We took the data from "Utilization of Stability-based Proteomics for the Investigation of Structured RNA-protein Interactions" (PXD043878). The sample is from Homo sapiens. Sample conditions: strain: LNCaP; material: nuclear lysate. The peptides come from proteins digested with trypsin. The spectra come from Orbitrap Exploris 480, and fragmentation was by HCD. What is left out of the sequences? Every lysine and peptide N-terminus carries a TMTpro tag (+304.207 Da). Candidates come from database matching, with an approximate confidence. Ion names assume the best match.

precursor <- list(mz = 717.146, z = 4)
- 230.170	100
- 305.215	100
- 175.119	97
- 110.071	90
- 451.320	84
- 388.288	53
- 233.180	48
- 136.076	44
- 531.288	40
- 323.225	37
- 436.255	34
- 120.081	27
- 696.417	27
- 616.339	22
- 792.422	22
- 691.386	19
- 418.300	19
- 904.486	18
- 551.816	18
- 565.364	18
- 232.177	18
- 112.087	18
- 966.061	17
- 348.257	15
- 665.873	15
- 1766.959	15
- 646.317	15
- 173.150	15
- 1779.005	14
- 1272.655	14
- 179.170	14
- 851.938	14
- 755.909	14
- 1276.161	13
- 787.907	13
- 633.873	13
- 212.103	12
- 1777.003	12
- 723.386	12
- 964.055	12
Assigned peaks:
  175.119 y1+ +R
  531.288 y4+ +EVQ
  646.317 y5+ +D
  436.255 b1+ +M
  792.422 b4+ +VQE
  112.087 immonium R-NH3
  136.076 immonium Y
  305.215 whole tag
Match: MVQEAEKYKAEDEVQR
Probability correct: 90%
Theoretical neutral mass: 2864.5524 Da | Share of listed intensity explained: 31% | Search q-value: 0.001 | Measured neutral mass: 2864.555 Da | Stretches of unproven order: V2-E4, A5-E11, E13-Q15